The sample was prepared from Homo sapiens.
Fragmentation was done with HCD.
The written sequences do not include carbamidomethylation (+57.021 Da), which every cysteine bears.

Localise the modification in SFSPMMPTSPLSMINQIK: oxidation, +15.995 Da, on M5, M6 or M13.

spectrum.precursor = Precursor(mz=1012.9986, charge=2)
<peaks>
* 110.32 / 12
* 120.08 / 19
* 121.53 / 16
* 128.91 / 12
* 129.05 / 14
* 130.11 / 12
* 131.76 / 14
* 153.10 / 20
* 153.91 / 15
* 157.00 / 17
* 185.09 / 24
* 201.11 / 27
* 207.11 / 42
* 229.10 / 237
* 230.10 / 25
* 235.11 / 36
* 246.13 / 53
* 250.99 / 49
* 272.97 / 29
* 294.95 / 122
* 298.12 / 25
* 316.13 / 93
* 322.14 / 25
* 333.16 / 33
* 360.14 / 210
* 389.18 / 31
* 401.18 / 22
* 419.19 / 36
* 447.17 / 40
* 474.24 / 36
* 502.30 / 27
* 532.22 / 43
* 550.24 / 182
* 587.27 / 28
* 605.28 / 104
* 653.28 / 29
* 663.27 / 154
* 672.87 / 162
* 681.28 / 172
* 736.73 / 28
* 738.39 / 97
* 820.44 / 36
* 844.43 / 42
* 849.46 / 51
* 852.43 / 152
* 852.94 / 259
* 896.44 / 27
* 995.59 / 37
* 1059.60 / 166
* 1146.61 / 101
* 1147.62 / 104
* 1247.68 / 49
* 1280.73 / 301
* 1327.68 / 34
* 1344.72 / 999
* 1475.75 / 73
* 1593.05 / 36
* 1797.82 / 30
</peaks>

It sits on M13: SFSPMMPTSPLSM[+15.9949]INQIK. On the basis of b6+ at 681.28, y9+ at 1059.60 and y12+ at 1344.72, the site that fits is M13, not M6. On the basis of b5+ at 550.24, b6+ at 681.28 and y12+ at 1344.72, the site that fits is M13, not M5.

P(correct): 99%
Fragment assignments: y4+ 502.30 | y7+ +SM[+15.9949]I 849.46 | y9+ +PL 1059.60 | y10+ +S 1146.61 | y11+ +T 1247.68 | y12+ +P 1344.72 | y12++ 672.87 | y13+ +M 1475.75 | y13++ 738.39 | y15++ +PM 852.43 | b2+ +SF 235.11 | b3+ +S 322.14 | b4+ +P 419.19 | b5+ +M 550.24 | b6+ +M 681.28 | y9-CH4SO+ 995.59 | y12-CH4SO+ 1280.73 | y12-NH3+ 1327.68 | y15-CH4SO++ 820.44 | b4-H2O+ 401.18 | b5-H2O+ 532.22 | b6-H2O+ 663.27 | a2+ 207.11 | a6+ 653.28 | internal SP 185.09 | internal PM-CO 201.11 | internal PM 229.10 | internal SPM-H2O 298.12 | internal SPM 316.13 | internal PMM 360.14 | internal SPMM 447.17 | Imm-F 120.08